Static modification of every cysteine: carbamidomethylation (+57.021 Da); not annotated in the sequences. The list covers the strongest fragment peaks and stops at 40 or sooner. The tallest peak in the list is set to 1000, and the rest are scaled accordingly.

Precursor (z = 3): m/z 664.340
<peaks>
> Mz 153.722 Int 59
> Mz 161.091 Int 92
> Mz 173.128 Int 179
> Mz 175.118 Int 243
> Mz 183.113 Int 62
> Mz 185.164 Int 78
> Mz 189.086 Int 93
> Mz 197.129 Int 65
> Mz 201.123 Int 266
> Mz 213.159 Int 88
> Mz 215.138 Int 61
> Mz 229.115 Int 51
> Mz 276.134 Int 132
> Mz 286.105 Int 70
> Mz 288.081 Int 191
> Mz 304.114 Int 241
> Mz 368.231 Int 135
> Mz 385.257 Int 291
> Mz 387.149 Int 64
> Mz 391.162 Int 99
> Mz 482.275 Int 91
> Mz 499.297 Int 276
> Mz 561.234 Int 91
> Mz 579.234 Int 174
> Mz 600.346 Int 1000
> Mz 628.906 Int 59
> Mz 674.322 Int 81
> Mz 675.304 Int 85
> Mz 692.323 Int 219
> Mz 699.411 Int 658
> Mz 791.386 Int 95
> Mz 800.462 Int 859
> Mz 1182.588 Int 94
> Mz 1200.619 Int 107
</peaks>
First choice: TSDFQIVGDDLTVTNPLR, 99%
Calculated monoisotopic mass: 1990.0007 Da
Source protein: Enolase (ASPBRDRAFT_129036, A0A1L9UGE4)
Taxon: Aspergillus brasiliensis
Interpreted peaks: y1 +R (175.118); y3 +PL (385.257); y4 +N (499.297); y5 +T (600.346); y6 +V (699.411); y7 +T (800.462); y11 (1200.619); b2 +TS (189.086); b3 +D (304.114); b5 +FQ (579.234); b6 +I (692.323); b7 +V (791.386); y3-17 (368.231); y4-17 (482.275); b3-18 (286.105); b5-18 (561.234); b6-18 (674.322); b6-17 (675.304); a2 (161.091); int TV-28 (173.128); int TV-18 (183.113); int IV-28 (185.164); int LT-18 (197.129); int TV (201.123); int IV (213.159); int LT (215.138); int FQ (276.134); int GDD (288.081); int VGDD (387.149); int DFQ (391.162)

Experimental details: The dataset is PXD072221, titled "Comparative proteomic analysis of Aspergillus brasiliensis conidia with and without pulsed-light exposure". The material is from Aspergillus brasiliensis CBS 101740. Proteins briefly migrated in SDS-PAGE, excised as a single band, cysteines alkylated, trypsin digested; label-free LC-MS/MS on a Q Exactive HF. Experimental condition: strain: CBS 101740; material: conidia; treatment: pulsed light; dose: 1.24 J/cm2. Enzymatic digestion was performed using trypsin. MS instrument: Q Exactive HF.